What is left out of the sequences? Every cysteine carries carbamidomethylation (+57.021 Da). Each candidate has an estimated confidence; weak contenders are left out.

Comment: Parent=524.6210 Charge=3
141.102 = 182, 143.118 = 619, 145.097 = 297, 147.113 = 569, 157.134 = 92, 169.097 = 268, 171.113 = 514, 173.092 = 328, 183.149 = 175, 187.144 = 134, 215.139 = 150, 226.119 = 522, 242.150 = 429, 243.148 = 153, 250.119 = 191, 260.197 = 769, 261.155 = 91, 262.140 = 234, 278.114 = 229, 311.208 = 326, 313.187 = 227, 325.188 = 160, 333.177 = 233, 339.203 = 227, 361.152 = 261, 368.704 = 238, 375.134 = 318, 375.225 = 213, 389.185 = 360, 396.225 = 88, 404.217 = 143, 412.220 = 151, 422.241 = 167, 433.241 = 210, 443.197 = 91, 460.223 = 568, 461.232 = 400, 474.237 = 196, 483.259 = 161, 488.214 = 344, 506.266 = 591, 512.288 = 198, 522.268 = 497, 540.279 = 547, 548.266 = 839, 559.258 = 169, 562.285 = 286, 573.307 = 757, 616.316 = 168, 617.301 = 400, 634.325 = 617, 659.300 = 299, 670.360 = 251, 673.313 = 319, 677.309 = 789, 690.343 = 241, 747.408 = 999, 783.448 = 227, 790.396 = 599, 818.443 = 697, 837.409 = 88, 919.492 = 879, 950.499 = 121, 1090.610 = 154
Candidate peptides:
1. VAGSPAGITALQMDIK - high
Modified residues: none
Elemental formula: C68H118N18O22S
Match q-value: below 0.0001
Observed mass: 1570.841 Da
Peak annotations: a2 at 143.118; y1 at 147.113; b2 at 171.113; internal-PAG at 226.119; internal-AGI at 242.150; y2 at 260.197; internal-ALQ at 313.187; internal-PAGI at 339.203; internal-QMD at 375.134; y3 at 375.225; b5 at 412.220; b6 at 483.259; y4 at 506.266; b7-H2O at 522.268; b7 at 540.279; y5-H2O at 616.316; y5-NH3 at 617.301; y5 at 634.325; y6 at 747.408; y7 at 818.443; y8 at 919.492
Probably co-isolated: M(+15.99)LQALPLIESGAADK, 3+, precursor 524.95. Ions: y2 at 262.140; y3 at 333.177; b3 at 389.185; y4 at 404.217; b4 at 460.223; y6 at 548.266; b5 at 573.307; b6 at 670.360; y7 at 677.309; b7 at 783.448; y8 at 790.396

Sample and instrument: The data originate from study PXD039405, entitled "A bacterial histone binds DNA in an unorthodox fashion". Sample details: organism: Bdellovibrio bacteriovorus; material: cells; extract: whole cell extract; method: Q Exactive, HCD, 120 min gradient. The peptides result from digestion with trypsin. Frag. method: HCD.